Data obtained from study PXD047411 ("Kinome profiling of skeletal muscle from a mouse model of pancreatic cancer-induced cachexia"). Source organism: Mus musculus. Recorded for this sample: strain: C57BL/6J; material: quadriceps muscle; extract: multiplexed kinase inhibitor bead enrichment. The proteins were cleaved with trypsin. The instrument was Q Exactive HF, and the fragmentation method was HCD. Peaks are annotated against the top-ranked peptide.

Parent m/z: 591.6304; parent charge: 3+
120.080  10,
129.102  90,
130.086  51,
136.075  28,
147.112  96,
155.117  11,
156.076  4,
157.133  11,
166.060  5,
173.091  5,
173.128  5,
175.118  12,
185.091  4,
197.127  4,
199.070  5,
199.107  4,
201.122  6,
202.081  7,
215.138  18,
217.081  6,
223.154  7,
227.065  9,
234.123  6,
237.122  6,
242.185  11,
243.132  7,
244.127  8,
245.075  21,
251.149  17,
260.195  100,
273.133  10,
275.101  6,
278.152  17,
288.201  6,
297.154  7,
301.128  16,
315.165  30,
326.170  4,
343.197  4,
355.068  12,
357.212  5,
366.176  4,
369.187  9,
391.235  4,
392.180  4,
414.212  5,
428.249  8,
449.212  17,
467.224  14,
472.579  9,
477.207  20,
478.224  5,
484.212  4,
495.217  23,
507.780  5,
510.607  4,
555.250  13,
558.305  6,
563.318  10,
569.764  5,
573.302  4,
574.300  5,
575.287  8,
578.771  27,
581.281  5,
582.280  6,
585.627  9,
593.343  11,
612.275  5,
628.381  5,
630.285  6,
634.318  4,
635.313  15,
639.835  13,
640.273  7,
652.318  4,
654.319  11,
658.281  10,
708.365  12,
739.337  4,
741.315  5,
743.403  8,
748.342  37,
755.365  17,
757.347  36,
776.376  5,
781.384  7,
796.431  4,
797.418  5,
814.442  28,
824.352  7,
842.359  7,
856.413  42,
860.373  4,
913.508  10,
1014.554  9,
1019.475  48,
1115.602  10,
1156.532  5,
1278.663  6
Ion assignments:
129.102	y1-18
130.086	y1-17
136.075	imm(Y)
147.112	y1
173.128	internal-TV-28
201.122	internal-TV
217.081	a2
223.154	internal-LH-28
227.065	b2-18
242.185	y2-18
245.075	b2
251.149	internal-LH
260.195	y2
273.133	internal-HY-28
301.128	internal-HY
326.170	internal-PDI
357.212	y3-18
366.176	internal-N[+0.9840]LH
369.187	internal-DRP
414.212	internal-LHY
467.224	a4
472.579	y12^3
477.207	b4-18
484.212	internal-DRPD
495.217	b4
507.780	y9^2
558.305	y10^2
585.627	p-18^3
628.381	y5
630.285	a5
639.835	y11^2
640.273	b5-18
658.281	b5
708.365	y12^2
741.315	b6-18
743.403	y6
748.342	b13-18^2
757.347	b13^2
796.431	y7-18
797.418	y7-17
814.442	y7
842.359	b7-18
860.373	b7
913.508	y8
1014.554	y9
1115.602	y10
1278.663	y11
Shortlist: {"EN[+0.9840]LHYTTVADRPDIK": "98%"}
Molecular formula: C77H121N21O27
Matched intensity: 61%
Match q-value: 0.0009
Observed mass: 1771.869 Da